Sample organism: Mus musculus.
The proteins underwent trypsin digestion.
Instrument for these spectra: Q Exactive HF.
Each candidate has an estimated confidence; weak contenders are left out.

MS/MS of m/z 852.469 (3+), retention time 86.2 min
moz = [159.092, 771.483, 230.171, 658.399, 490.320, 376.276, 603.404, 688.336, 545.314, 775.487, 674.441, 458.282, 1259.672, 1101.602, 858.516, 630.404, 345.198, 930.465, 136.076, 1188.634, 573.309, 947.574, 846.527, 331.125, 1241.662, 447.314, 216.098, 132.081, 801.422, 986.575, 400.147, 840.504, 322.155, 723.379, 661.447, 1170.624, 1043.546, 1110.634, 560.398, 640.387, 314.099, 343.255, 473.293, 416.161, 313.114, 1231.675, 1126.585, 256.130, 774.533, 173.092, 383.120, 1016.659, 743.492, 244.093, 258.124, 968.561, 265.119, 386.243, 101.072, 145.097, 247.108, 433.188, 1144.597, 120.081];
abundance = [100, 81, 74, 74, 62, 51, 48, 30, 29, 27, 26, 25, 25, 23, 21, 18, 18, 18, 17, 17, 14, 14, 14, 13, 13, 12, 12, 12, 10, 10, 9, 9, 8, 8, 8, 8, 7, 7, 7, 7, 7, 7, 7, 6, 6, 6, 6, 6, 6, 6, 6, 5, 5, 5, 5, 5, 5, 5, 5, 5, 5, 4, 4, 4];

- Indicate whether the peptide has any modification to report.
  Yes, it carries a TMT 6/10/11-plex tag on the N-terminus and a TMT 6/10/11-plex tag on K19.

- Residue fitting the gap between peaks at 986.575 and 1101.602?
  The interval measures 115.027 and matches aspartate (D), residue mass 115.027.

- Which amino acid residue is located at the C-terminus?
  Residue: lysine (K).

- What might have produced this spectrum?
  [TMT6plex]-IDSIISQDSAWYTATAINK[TMT6plex], 0.99

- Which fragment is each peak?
  imm Q	101.072
imm Y	136.076
internal TA-CO	145.097
imm W	159.092
internal TA	173.092
internal SQ	216.098
tag ion	230.171
internal QD	244.093
internal YT-H2O	247.108
internal AW	258.124
internal YT	265.119
internal SQD-H2O	313.114
internal SQD	331.125
b1	343.255
y1	376.276
b2	458.282
y2-NH3	473.293
y2	490.320
b3	545.314
y3	603.404
a4	630.404
b4-H2O	640.387
b4	658.399
y4	674.441
a5	743.492
b5	771.483
y5	775.487
b6-H2O	840.504
y6	846.527
b6	858.516
y7	947.574
b7-H2O	968.561
b7	986.575
b8	1101.602
y8	1110.634
b9-H2O	1170.624
b9	1188.634
a10	1231.675
b10-H2O	1241.662
b10	1259.672
Likely co-fragmented peptide: [TMT6plex]-DIDDLELTLAK[TMT6plex] (2+), giving y2 447.314, y3 560.398, b3 573.309, y4 661.447, b4 688.336, y5 774.533, b5 801.422, b6 930.465, y7 1016.659, b7 1043.546, b8 1144.597